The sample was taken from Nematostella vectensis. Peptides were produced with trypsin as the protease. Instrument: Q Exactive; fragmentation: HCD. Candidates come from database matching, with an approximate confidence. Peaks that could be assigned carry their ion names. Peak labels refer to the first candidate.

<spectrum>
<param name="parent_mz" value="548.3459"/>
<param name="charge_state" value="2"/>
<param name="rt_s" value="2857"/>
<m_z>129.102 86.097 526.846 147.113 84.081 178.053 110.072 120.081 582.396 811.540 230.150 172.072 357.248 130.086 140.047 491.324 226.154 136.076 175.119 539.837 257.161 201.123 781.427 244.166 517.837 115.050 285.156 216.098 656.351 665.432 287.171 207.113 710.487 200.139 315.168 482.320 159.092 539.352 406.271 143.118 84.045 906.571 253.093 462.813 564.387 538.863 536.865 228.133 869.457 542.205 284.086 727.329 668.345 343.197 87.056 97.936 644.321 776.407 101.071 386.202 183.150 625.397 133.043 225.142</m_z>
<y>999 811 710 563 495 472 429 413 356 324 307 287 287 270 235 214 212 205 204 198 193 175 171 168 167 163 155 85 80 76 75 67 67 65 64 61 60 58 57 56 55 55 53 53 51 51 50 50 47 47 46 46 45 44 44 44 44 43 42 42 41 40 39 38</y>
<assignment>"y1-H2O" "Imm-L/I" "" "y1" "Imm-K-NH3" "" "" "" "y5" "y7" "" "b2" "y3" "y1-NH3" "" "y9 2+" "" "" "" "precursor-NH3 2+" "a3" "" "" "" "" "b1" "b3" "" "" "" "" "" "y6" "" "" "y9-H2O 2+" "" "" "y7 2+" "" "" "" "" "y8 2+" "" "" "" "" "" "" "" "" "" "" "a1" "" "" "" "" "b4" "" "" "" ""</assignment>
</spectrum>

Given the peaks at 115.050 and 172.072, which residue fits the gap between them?
The gap comes to 57.022. The residue that fits is glycine (G), residue mass 57.021.

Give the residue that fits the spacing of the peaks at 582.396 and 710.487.
A gap of 128.091 fits lysine (K), residue mass 128.095.

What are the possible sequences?
* [Carbamyl]-AGLTKPKPIK, probable, 85%

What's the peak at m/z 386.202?
m/z 386.202 is identified as b4, representing the first 4 residues (AGLT), charge 1+.

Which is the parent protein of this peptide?
Uncharacterized protein (NEMVEDRAFT_v1g241950, A7S0B2), residues 145 to 154.

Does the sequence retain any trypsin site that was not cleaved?
Zero missed sites.

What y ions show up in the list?
y1, y3, y5, y6, y7, y8 and y9.